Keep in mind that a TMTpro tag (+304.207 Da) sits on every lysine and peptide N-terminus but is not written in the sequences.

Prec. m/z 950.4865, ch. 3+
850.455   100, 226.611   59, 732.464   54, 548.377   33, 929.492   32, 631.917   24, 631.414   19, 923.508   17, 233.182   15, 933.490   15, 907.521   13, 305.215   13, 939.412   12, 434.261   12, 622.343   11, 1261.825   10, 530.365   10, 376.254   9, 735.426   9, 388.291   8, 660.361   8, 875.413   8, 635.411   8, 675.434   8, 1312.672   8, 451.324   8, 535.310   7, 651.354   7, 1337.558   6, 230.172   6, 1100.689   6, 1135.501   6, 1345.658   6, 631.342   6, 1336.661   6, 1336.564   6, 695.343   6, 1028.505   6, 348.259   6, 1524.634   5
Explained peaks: y1 at 451.324, y2 at 548.377, y3 at 635.411, y4 at 732.464, y6 at 1261.825, y6^2+ at 631.414, b1 at 376.254, b4 at 695.343, b6 at 939.412, y2-H2O at 530.365, b4-CH4SO at 631.342, b6-CH4SO at 875.413, b11-CH4SO at 1336.564, b13-CH4SO at 1524.634, a1 at 348.259, intact tag at 305.215, y6^2+ M+1 at 631.917, b11-CH4SO M+1 at 1337.558
Proposed sequence: AM[+15.9949]GDEDSGDSDTSPKPSPK
How sure: fairly high
Modifications: oxidation on M2
Calculated mass: 2848.4218 Da
Precursor error: +5.6 ppm
Intensity explained: 40%
Bonds covered: 8 of 18
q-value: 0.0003
Source protein: Disks large-associated protein 1 (Dlgap1, Q9D415)
Organism: Mus musculus
Observed mass: 2848.438 Da
Residues the ladder does not order: M2-D4, E5-D6, S7-S13, P14-K15

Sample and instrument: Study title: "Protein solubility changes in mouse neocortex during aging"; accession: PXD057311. The sample is from Mus musculus. Conditions of this sample: run type: fraction series; material: neocortex; fraction: basic pH fraction 54. enzyme=trypsin. Note that the data were acquired on Orbitrap Exploris 480 with HCD fragmentation.